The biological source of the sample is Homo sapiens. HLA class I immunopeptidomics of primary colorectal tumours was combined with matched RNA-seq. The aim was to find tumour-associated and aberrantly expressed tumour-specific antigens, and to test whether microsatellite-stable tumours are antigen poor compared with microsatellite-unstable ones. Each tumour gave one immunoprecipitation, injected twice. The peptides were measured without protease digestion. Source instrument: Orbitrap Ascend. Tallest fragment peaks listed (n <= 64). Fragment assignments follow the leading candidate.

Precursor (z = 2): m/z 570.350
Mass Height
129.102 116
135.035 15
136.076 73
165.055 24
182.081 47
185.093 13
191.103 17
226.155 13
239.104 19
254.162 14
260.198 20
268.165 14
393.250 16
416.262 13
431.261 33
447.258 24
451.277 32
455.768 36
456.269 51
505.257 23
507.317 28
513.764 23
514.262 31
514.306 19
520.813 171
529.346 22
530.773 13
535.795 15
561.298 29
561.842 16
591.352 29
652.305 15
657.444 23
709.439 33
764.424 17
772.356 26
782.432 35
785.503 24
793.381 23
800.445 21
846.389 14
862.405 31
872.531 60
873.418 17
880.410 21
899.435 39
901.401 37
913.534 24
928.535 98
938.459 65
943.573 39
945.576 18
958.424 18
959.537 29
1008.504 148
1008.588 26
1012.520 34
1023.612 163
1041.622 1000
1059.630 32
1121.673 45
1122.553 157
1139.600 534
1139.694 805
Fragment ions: y3+ at 416.262, y4+ at 529.346, y5+ at 657.444, y6+ at 785.503, y6++ at 393.250, y7+ at 872.531, y8+ at 943.573, y9++ at 520.813, b3+ at 268.165, b9+ at 1008.588, y9-NH3+ at 1023.612, prec-NH3++ at 561.842, prec+ at 1139.694
Sequences that fit:
* VPASQKLRQL | fairly high, 90%
PTMs: none
Theoretical neutral mass: 1138.6822 Da
Bonds covered: 8 of 9
Protein's organism: Homo sapiens
Order not fixed by the main ion series: R8-Q9